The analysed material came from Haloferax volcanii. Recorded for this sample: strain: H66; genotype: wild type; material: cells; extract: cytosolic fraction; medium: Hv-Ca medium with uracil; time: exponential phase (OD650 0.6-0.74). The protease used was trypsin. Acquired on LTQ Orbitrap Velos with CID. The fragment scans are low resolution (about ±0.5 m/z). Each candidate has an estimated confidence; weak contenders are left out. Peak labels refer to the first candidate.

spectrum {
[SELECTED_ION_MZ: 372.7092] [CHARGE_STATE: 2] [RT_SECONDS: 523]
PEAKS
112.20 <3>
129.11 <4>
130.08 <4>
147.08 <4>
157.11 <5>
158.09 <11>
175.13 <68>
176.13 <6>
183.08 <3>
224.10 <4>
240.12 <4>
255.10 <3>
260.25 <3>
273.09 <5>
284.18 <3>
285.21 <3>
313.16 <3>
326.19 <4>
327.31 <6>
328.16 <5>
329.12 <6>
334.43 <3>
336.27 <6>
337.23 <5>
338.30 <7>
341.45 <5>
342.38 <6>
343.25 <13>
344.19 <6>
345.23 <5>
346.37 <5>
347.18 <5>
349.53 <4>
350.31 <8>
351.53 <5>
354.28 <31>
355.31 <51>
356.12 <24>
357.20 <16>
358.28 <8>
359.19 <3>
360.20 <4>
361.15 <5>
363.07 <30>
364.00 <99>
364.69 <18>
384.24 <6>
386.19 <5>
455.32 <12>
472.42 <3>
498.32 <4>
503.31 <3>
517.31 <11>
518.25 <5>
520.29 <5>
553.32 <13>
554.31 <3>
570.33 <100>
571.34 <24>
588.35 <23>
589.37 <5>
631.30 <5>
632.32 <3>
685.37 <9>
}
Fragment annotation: [(175.13, "y1 +R"), (361.15, "y3 +AD"), (517.31, "y5 +GV"), (588.35, "y6 +A"), (285.21, "b3 +RAG"), (384.24, "b4 +V"), (455.32, "b5 +A"), (570.33, "b6 +D"), (157.11, "y1-H2O"), (158.09, "y1-NH3"), (343.25, "y3-H2O"), (553.32, "b6-NH3"), (129.11, "a1"), (364.00, "p-H2O++"), (364.69, "p-NH3++"), (518.25, "y5 iso1"), (554.31, "b6-NH3 iso1"), (589.37, "y6 iso1")]
Match: RAGVADR
P(correct): 0.99
Chemical formula: C29H53N13O10; Explained intensity: 52%; Precursor neutral mass: 743.404 Da; Order not fixed by the main ion series: none